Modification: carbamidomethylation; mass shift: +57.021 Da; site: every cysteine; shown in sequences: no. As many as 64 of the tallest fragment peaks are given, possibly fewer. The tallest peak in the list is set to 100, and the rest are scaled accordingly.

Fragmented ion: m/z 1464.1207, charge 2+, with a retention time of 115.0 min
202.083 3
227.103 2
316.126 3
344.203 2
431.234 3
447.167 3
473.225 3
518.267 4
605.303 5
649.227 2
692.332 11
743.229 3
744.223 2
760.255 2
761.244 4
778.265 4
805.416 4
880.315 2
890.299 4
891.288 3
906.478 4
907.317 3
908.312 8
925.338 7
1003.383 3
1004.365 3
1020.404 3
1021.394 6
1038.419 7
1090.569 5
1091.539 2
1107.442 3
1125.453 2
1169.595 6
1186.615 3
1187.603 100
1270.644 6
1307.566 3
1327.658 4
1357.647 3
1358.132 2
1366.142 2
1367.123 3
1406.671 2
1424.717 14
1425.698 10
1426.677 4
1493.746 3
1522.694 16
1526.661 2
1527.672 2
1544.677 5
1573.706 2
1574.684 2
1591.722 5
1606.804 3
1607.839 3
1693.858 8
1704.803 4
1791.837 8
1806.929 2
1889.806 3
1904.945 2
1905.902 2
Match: NSNMSDEFISLS[Phospho]PGT[Phospho]PPSTLSSSSYR[Label:13C(6)]
Probability correct: 98%
Not ruled out: none found
Monoisotopic mass: 2926.2076 Da | Backbone bonds with an ion: 16 of 25 | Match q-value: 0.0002 | From protein: BRCA1-associated RING domain protein 1 (BARD1, Q99728) | Measured neutral mass: 2926.227 Da | Order not fixed by the main ion series: N1-S2, S5-D6, L11-S12, P13-T15, P16-T19, Y25-R26
Annotated peaks:
b2 202.083
b3 316.126
y2 344.203
y3 431.234
b4 447.167
y4 518.267
y5 605.303
b6 649.227
y6 692.332
b7-H2O 760.255
b7-NH3 761.244
b7 778.265
y7 805.416
b8-H2O 907.317
b8-NH3 908.312
b8 925.338
b9-H2O 1020.404
b9-NH3 1021.394
b9 1038.419
b10-H2O 1107.442
b10 1125.453
y11-H2O 1169.595
y11 1187.603
y12-H3PO4 1270.644
b12-H3PO4 1307.566
y13-H3PO4 1327.658
y14-H3PO4 1424.717
y14 1522.694
y15-H3PO4 1591.722
y16-H3PO4 1704.803
y17-H3PO4 1791.837
y17 1889.806

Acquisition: The sample is from Homo sapiens. Recorded for this sample: strain: Jurkat (CD22BBz CAR clone) co-incubated with NALM6; material: cells; time: 15 min co-incubation; extract: phosphopeptides (TiO2 and Fe-NTA enrichment); fraction: high pH fraction 11. Proteolysis: trypsin. The spectra come from Q Exactive HF-X, and fragmentation was by HCD.